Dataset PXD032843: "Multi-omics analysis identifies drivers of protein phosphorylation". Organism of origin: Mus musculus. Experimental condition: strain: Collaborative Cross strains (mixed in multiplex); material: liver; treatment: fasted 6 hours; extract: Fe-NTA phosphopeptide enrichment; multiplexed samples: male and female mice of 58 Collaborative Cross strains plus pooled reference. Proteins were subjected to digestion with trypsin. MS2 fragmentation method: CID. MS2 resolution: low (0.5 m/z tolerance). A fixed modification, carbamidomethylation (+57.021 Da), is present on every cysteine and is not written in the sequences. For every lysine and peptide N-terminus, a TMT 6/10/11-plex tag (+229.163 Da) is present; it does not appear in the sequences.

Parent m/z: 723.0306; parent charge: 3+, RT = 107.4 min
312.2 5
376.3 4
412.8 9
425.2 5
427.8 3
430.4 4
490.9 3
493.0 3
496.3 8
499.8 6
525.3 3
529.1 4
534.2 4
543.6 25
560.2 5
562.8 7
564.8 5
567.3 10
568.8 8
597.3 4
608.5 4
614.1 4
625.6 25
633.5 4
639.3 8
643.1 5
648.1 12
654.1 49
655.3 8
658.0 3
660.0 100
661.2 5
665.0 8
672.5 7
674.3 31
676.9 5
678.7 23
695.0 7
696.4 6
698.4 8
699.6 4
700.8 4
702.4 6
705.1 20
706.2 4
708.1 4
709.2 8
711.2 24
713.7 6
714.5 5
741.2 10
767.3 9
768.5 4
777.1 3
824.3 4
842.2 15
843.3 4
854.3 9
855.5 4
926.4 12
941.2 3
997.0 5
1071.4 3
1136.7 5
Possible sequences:
1) LSLPTTCS(ph)GSSLSAAIHR (65%)
2) LSLPTT(ph)CSGSSLSAAIHR (20%)
3) LSLPTTCSGS(ph)SLSAAIHR (5%)
4) LSLPT(ph)TCSGSSLSAAIHR (5%)
Protein's organism: Mus musculus
Peaks accounted for (top candidate): y3 425.2 | y4 496.3 | y10 2+ 499.8 | y11-H3PO4 2+ 534.2 | b9-H3PO4 2+ 564.8 | y5 567.3 | b10-H2O 2+ 648.1 | y6 654.1 | y6 iso1 655.3 | y13-NH3 2+ or y13-H2O 2+ 705.1 | y13 2+ 713.7 | b5 741.2 | y7 767.3 | b6 842.2 | b6 iso1 843.3 | y8 854.3 | y8 iso1 855.5 | y9 941.2 | b17 2+ 997.0 | b8-H3PO4 1071.4